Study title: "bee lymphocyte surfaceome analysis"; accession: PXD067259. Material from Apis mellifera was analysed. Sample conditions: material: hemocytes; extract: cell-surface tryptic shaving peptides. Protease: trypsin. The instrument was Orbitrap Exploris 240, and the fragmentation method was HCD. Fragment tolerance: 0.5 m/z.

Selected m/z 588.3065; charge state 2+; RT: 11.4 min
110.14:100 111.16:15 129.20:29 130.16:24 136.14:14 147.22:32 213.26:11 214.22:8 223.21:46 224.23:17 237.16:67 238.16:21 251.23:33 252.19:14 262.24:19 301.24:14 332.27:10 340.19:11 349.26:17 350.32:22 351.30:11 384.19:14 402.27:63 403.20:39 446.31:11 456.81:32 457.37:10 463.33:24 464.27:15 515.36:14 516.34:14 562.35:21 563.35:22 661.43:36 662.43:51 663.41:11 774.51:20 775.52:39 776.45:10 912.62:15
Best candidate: TYHIVVNSDK (confidence 99%)
Chemical formula: C52H82N14O17
Calculated monoisotopic mass: 1174.5982 Da
Precursor mass error: +0.2 ppm
Explained intensity: 49%
Source protein: Hexamerin 70b (Hex70b, Q6J4Q1)
Protein's organism: Apis mellifera
Precursor neutral mass: 1174.598 Da
Peptide ends: one end was not made by the enzyme
Order not shown by the fragments: T1-H3
Marked peaks:
110.14 → imm. H
237.16 → a2
402.27 → b3
661.43 → y6
147.22 → y1
129.20 → y1-H2O
463.33 → y4
562.35 → y5
774.51 → y7
262.24 → y2
349.26 → y3
384.19 → b3-H2O
515.36 → b4
136.14 → imm. Y
446.31 → y4-NH3
332.27 → y3-NH3